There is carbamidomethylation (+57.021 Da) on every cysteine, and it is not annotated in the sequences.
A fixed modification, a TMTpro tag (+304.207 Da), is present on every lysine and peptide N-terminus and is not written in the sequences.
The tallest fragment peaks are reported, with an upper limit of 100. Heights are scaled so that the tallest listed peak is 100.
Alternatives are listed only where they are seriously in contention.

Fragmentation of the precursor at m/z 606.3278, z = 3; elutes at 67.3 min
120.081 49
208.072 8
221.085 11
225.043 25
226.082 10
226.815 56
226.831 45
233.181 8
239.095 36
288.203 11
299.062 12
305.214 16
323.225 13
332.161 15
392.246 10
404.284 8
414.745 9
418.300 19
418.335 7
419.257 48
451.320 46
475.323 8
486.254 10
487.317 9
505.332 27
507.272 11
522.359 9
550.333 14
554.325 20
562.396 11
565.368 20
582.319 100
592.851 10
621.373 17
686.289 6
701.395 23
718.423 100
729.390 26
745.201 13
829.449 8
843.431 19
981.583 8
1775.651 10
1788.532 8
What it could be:
1. NYFNQQPAYVLR (almost certain)
Modifications: only the fixed ones | Monoisotopic mass: 1815.9593 Da | Explained intensity: 49% | Cleavages seen: 8 of 11
Peak assignments: 120.081: F immonium, 288.203: y2, 305.214: whole tag, 332.161: internal PAY, 419.257: b1, 550.333: y4, 554.325: a2, 582.319: b2, 621.373: y5, 701.395: a3, 718.423: y6, 729.390: b3, 829.449: y7-NH3, 843.431: b4

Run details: Digestion was done with trypsin. Instrument for these spectra: Orbitrap Fusion Lumos.